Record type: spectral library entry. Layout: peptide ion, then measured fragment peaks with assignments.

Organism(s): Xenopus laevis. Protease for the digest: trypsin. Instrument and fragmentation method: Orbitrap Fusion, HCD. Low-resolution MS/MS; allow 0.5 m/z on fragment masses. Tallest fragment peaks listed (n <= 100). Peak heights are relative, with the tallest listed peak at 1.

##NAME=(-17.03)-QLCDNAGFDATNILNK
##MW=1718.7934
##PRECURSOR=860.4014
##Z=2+
M/Z           norm. int.    assignment
=========================================
120.18        0.291         F immonium
129.08        0.673         y1-H2O
130.11        0.258
136.10        0.519
147.01        0.293         y1
199.09        0.242
200.26        0.227
219.21        0.273
226.14        0.262
228.21        0.237
244.12        0.346         y2-NH3
261.18        0.521         y2
300.08        0.229         a3
327.16        0.310
328.23        0.247
333.12        0.269
341.16        0.316
374.20        0.532         y3
416.17        0.168
444.21        0.177
472.25        0.215
474.30        0.159
487.36        0.185         y4
498.32        0.164
512.20        0.234
529.30        0.747
557.24        0.253         b5
564.49        0.244
572.06        0.228
585.82        0.302
610.26        0.234         b6-H2O
621.26        0.244
628.14        1.000         b6
629.20        0.341         b6 13C
685.37        0.308         b7
686.38        0.187
702.31        0.298         y6
703.39        0.141         y6 13C
714.41        0.152
772.43        0.139
773.35        0.170         y7
787.44        0.140
816.42        0.258
843.53        0.194
848.17        0.203
888.45        0.338         y8
889.52        0.242         y8 13C
933.63        0.136
940.21        0.190
943.43        0.149
947.36        0.120         b9
977.55        0.165
978.50        0.131
1035.49       0.317         y9
1055.06       0.178
1057.45       0.180
1076.62       0.470
1092.56       0.647         y10
1093.56       0.412         y10 13C
1100.44       0.153
1128.58       0.158
1163.66       0.173         y11
1169.73       0.143
1171.64       0.159
1175.73       0.297
1241.49       0.264
1242.52       0.175
1259.52       0.138         y12-H2O
1260.65       0.106         y12-H2O 13C
1276.65       0.431
1277.70       0.231
1328.49       0.085         b13-H2O
1343.86       0.084
1347.59       0.175
1354.70       0.163
1355.83       0.104
1375.69       0.107         y13-NH3
1404.74       0.095
1415.79       0.090
1445.24       0.069
1479.81       0.072
1484.95       0.068
1492.90       0.063
1503.93       0.043
1507.69       0.036
1526.80       0.069
1541.47       0.050
1544.17       0.034
1571.64       0.048
1600.78       0.034
1606.33       0.041
1617.85       0.034
1626.60       0.049
1637.25       0.030
1679.63       0.026
1701.52       0.010
1702.67       0.014
1709.56       0.016
1713.86       0.019
1718.61       0.014
END
Assignment confidence: firm, 99%

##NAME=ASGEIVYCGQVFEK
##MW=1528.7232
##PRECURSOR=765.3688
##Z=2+
M/Z           norm. int.    assignment
=========================================
129.09        0.091         y1-H2O
147.13        0.106         y1
159.11        0.189         b2
185.15        0.087
187.05        0.283
198.14        0.253         b3-H2O
216.16        0.069         b3
243.12        0.083
258.16        0.071         y2-H2O
274.10        0.260
276.11        0.093         y2
284.12        0.062
300.17        0.273
317.13        0.208         a4
327.09        0.130         b4-H2O
345.10        0.648         b4
387.23        0.138
388.17        0.096
423.23        0.340         y3
430.21        0.199         a5
440.17        0.129         b5-H2O
444.27        0.083
452.14        0.085
458.21        0.202         b5
512.27        0.074
522.23        0.171         y4
523.20        0.074         y4 13C
539.14        0.062         b6-H2O
551.19        0.120
557.25        0.082         b6
633.28        0.035         y5-NH3
650.29        0.098         y5
651.41        0.032         y5 13C
653.20        0.038
664.31        0.047
699.19        0.032
707.33        0.161         y6
708.34        0.088         y6 13C
797.27        0.035
810.34        0.443         y7
811.35        0.198         y7 13C
812.32        0.030
827.36        0.046
846.12        0.019
883.30        0.018
926.41        0.023
955.45        0.031         y8-H2O
956.35        0.024
973.38        1.000         y8
974.39        0.577         y8 13C
975.39        0.073
1033.46       0.018
1034.51       0.018
1055.46       0.023         y9-NH3
1072.45       0.835         y9
1073.40       0.576         y9 13C
1074.40       0.071
1101.46       0.015
1107.69       0.014
1128.87       0.012
1185.54       0.274         y10
1186.53       0.225         y10 13C
1187.45       0.029
1262.38       0.012
1314.60       0.020         y11
1315.70       0.013         y11 13C
1371.77       0.041
1372.68       0.044
END
Assignment confidence: firm, 99%

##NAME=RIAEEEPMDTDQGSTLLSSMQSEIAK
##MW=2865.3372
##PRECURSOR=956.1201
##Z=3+
M/Z           norm. int.    assignment
=========================================
129.09        0.162         a1 or y1-H2O
130.07        0.091
136.06        0.139         b2++
147.11        0.161         y1
187.13        0.084
199.13        0.077
215.07        0.088
218.16        0.169         y2
244.07        0.104
247.12        0.096
265.08        0.202
270.18        0.079         b2
331.28        0.164         y3
338.10        0.053         y6++
339.07        0.062
341.17        0.084         b3
344.08        0.163
345.05        0.123
409.18        0.108
413.47        0.095         b7++
427.28        0.102
442.23        0.070
460.25        0.100         y4
470.21        0.151         b4
547.25        0.244         y5
548.22        0.093         y5 13C
560.13        0.126
586.57        0.097
587.38        0.084
599.20        0.217         b5
600.24        0.097         b5 13C
650.26        0.113
652.60        0.078
675.32        0.125         y6
676.30        0.075
688.35        0.109
700.36        0.118         a6
708.49        0.149         b12++
728.34        1.000         b6
729.33        0.347         b6 13C
736.95        0.367         b13++
737.88        0.136
806.40        0.170         y7
813.00        0.219
821.98        0.204         b15-H2O++
878.92        0.171
893.39        0.364         y8
894.35        0.223         y8 13C
950.90        0.162
980.41        0.952         y9
981.39        0.506         y9 13C
982.48        0.143
1071.30       0.372         b9
1072.40       0.261         b9 13C
1081.06       0.090
1093.47       0.687         y10
1094.51       0.458         y10 13C
1095.40       0.124
1137.52       0.160
1154.57       0.094
1172.52       0.127         b10
1173.42       0.081         b10 13C
1186.65       0.083
1187.55       0.078
1206.59       0.224         y11
1207.54       0.178         y11 13C
1287.53       0.296         b11
1288.46       0.260         b11 13C
1289.54       0.094
1295.55       0.086
1307.60       0.143         y12
1308.65       0.121         y12 13C
1309.93       0.063
1354.15       0.054
1394.70       0.087         y13
1395.66       0.073         y13 13C
1415.52       0.111         b12
1416.61       0.089         b12 13C
1451.70       0.094         y14
1452.72       0.055         y14 13C
1472.65       0.066         b13
1473.64       0.095
1516.75       0.025
1526.68       0.022
1541.63       0.028         b14-H2O
1559.67       0.071         b14
1560.60       0.035         b14 13C
1597.27       0.022
1601.52       0.018
1627.98       0.021
1642.65       0.044         b15-H2O
1643.77       0.032         b15-H2O 13C
1660.86       0.028         b15
1661.66       0.031
1705.32       0.017
1729.88       0.012
1774.74       0.015
1796.72       0.012
1887.00       0.015
1887.96       0.018
END
Assignment confidence: firm, 99%

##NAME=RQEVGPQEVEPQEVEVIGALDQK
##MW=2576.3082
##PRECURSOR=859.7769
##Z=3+
M/Z           norm. int.    assignment
=========================================
129.19        0.236
136.08        0.200
175.15        0.117
185.26        0.144
187.20        0.127
199.19        0.284
226.11        0.309
227.07        0.368
244.13        0.129
258.09        0.164         y2-NH3
275.22        0.165         y2
283.05        0.140
314.18        0.225
328.17        0.179
342.30        0.775
355.09        0.453
357.16        0.185
390.20        0.203         y3
413.26        0.218
414.17        0.151
427.13        0.276
441.28        0.383
462.59        0.157
463.19        0.243         b8++
503.27        0.229         y4
513.27        0.240         b4
562.37        0.095
565.27        0.154
570.22        0.269         b5
583.26        0.098
617.85        0.113
631.41        0.401         y6
659.25        0.100
682.02        0.179
683.29        0.138
698.68        0.200
704.68        0.182
713.00        0.189
713.97        0.330
744.33        0.329         y7
754.22        0.222         b13++
796.32        0.180
831.44        0.291
832.47        0.242
843.46        0.303         y8
844.43        0.270
902.49        0.217
903.44        0.229
924.36        0.506         b8
925.39        0.187         b8 13C
972.46        0.208         y9
973.52        0.280
1016.52       0.438
1017.48       0.247
1023.42       0.208         b9
1035.56       0.158
1071.56       0.189         y10
1095.30       0.247
1152.55       1.000         b10
1153.58       0.549         b10 13C
1154.49       0.180
1179.51       0.823
1180.51       0.754
1198.46       0.171
1200.89       0.184
1201.69       0.094
1262.56       0.097
1278.73       0.309
1279.60       0.261
1280.63       0.152
1311.68       0.087         y12-NH3
1328.77       0.060         y12
1363.42       0.078
1378.60       0.230
1381.58       0.083
1389.97       0.061
1425.74       0.280         y13
1426.68       0.333
1427.73       0.198
1475.67       0.072
1492.77       0.192
1493.71       0.216
1506.65       0.025         b13
1508.77       0.042
1520.79       0.027
1537.10       0.037
1539.98       0.035
1554.94       0.029         y14
1616.78       0.017
1629.73       0.018
1641.83       0.021
1645.68       0.021
1668.19       0.037
1693.92       0.019
1763.37       0.019
1775.07       0.026
1783.92       0.015
1799.90       0.045
1817.86       0.015
1831.74       0.017
END
Assignment confidence: firm, 99%